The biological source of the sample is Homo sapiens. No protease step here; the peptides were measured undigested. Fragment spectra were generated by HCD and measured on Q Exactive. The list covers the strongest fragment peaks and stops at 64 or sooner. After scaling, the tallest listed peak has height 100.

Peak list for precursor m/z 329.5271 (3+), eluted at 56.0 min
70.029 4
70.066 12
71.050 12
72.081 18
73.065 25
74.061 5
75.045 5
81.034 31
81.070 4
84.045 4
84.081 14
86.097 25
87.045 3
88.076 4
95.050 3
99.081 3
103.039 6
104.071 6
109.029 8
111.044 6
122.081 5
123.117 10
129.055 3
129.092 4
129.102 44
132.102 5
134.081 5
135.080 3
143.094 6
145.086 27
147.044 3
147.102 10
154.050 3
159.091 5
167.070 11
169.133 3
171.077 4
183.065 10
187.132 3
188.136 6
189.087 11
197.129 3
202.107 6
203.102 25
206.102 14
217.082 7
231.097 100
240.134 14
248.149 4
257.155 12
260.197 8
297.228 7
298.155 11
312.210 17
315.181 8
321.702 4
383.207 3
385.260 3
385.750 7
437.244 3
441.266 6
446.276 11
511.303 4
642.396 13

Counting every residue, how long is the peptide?
Length: 8 residues.

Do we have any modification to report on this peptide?
No modifications to list.

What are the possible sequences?
SEKPVWKL
Conf.: 99%
Could also be: n/a

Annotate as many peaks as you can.
- y1, 132.10
- y2, 260.20
- y3, 446.28
- y5, 642.40
- y5++, 321.70
- y6++, 385.75
- b2, 217.08
- y7-H2O++, 441.27
- a2, 189.09
- imm(P), 70.07
- imm(V), 72.08
- imm(E-H2O), 84.05
- imm(K-NH3), 84.08
- imm(L/I), 86.10
- imm(W), 159.09

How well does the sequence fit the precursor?
Calculation gives m/z 329.5272, hence an error of -0.2 ppm.

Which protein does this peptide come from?
FYVE, RhoGEF and PH domain-containing protein 6 (FGD6, Q6ZV73), residues 562 to 569.